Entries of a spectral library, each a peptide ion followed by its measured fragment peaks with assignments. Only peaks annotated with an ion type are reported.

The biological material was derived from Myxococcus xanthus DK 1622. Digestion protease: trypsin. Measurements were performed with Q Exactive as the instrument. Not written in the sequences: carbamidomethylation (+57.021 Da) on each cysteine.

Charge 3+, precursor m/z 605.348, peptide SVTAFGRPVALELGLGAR
[143.12] 2 "VA-28 internal", [145.10] 13 "TA-28 internal", [155.08] 2 "TA-18 internal", [158.09] 7 "y1-17", [159.11] 100 "a2", [169.13] 5 "PV-28 internal", [171.11] 5 "VA internal", [173.09] 12 "TA internal", [173.13] 2 "VT-28 internal", [175.12] 31 "y1",
[183.11] 2 "VT-18 internal", [187.11] 32 "b2", [197.13] 6 "PV internal", [201.12] 6 "VT internal", [215.14] 6 "LE-28 internal", [243.13] 7 "LE internal", [246.15] 3 "y2", [270.15] 12 "b3-18", [286.15] 6 "y3-17", [288.16] 9 "b3",
[303.18] 13 "y3", [341.18] 8 "b4-18", [360.19] 2 "b7(2+)", [416.26] 5 "y4", [456.25] 2 "y5-17", [473.28] 30 "y5", [586.37] 21 "y6", [654.89] 22 "y13(2+)", [715.41] 11 "y7", [728.43] 38 "y14(2+)",
[763.94] 34 "y15(2+)", [805.45] 2 "y16-18(2+)", [805.96] 3 "y16-17(2+)", [814.47] 99 "y16(2+)", [828.49] 5 "y8", [899.52] 5 "y9", [986.53] 5 "b10", [1095.65] 13 "y11", [1228.65] 6 "b12"
Conf.: 0.99

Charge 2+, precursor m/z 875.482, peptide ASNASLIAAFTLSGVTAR
[175.12] 28 "y1", [255.11] 12 "b3-18", [273.12] 30 "b3", [316.16] 7 "a4", [344.16] 14 "b4", [347.20] 7 "y3", [385.25] 7 "ASLI internal", [413.18] 15 "b5-18", [503.29] 15 "y5", [526.26] 32 "b6-18",
[544.27] 15 "b6", [590.33] 22 "y6", [640.33] 12 "b7-17", [657.36] 9 "b7", [703.42] 18 "y7", [804.46] 30 "y8", [951.53] 43 "y9", [1022.57] 50 "y10", [1093.60] 100 "y11", [1206.68] 66 "y12",
[1406.81] 19 "y14"
Conf.: 0.99